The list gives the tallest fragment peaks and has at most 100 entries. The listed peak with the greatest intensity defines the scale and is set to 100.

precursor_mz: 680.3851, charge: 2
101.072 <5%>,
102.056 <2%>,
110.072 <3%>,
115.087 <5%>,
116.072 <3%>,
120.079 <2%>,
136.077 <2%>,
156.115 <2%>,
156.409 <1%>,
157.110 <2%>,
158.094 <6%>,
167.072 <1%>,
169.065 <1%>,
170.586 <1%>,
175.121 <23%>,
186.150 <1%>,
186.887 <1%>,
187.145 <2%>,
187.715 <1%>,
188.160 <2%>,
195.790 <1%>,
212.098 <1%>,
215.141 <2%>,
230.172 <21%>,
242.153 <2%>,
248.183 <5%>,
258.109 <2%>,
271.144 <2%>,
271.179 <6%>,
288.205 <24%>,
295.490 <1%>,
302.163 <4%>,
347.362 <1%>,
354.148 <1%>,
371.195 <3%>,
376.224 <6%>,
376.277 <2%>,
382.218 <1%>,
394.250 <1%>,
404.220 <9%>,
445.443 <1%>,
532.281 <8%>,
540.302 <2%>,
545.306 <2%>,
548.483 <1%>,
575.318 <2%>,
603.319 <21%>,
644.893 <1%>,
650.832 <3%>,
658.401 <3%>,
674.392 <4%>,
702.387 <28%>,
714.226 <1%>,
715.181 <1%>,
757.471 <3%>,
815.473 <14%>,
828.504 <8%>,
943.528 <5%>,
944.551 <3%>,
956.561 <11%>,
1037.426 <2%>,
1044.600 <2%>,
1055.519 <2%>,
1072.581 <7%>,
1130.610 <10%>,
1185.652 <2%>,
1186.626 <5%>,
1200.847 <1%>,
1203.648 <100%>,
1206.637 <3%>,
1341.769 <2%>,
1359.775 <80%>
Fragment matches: 1359.775 -> precursor, 702.387 -> b4, 288.205 -> y2, 175.121 -> y1, 603.319 -> b3, 230.172 -> intact tag, 815.473 -> b5, 956.561 -> y8, 404.220 -> b1, 532.281 -> b2, 828.504 -> y7, 1072.581 -> b7, 158.094 -> y1-NH3, 376.224 -> a1, 271.179 -> y2-NH3, 943.528 -> b6, 101.072 -> imm. Q, 674.392 -> a4, 371.195 -> int. IQE, 757.471 -> y6, 658.401 -> y5, 575.318 -> a3, 1185.652 -> b8, 102.056 -> imm. E, 157.110 -> y1-H2O, 545.306 -> y4
Proposed peptide: (tmt)-C(pam)QAVIQELR (0.99)
Elemental formula: C55[13C]4H103N16[15N]O17S; Calculated mass: 1358.7543 Da; Precursor error: +1.0 ppm; Share of listed intensity explained: 61%; Source protein: Cx9C motif-containing protein 4 (Cmc4, Q61908); Location: 28-36; Organism: Mus musculus

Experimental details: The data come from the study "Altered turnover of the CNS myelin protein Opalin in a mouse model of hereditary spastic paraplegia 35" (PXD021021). Sample origin: Mus musculus. Recorded for this sample: material: brain myelin; mixed conditions: wild type and FA2H knockout at 6, 13 and 17 months. The proteins were cleaved with trypsin. Mass spectrometer: LTQ Orbitrap Velos. Fragments with a clear isotope pattern were recalculated as singly charged ions.